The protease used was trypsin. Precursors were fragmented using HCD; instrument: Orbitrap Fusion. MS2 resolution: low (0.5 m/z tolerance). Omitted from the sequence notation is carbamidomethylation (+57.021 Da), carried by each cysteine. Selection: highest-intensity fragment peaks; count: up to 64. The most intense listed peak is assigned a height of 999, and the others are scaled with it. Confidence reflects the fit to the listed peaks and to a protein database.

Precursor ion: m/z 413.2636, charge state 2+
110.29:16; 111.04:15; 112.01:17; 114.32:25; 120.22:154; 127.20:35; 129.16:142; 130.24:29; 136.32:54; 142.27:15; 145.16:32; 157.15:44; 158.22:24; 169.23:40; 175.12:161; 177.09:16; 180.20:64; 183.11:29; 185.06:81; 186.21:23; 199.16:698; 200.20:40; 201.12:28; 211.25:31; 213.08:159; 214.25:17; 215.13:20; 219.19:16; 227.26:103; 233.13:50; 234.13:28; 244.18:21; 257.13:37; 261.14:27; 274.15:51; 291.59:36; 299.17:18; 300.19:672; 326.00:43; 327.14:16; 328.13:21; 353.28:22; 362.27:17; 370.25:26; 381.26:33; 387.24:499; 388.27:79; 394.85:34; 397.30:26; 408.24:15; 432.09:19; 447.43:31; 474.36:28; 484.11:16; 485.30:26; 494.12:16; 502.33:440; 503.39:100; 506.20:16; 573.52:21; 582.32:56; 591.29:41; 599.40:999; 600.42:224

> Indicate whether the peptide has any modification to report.
No, none.

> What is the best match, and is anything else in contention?
LIPDIVR
ID confidence: fairly high

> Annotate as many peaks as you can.
157.15 is y1-H2O; 175.12 is y1; 199.16 is a2; 227.26 is b2; 274.15 is y2; 300.19 is y5++; 370.25 is y3-NH3; 387.24 is y3; 388.27 is y3 iso1; 485.30 is y4-NH3; 502.33 is y4; 503.39 is y4 iso1; 582.32 is y5-NH3; 599.40 is y5; 600.42 is y5 iso1

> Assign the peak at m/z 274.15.
The peak at m/z 274.15 is the ion y2, which here means the last 2 residues (VR), charge 1+.

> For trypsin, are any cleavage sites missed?
The peptide contains none.

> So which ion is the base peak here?
The signal at m/z 599.40 corresponds to y5, namely the last 5 residues (PDIVR), charge 1+.

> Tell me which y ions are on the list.
y1, y2, y3, y4 and y5.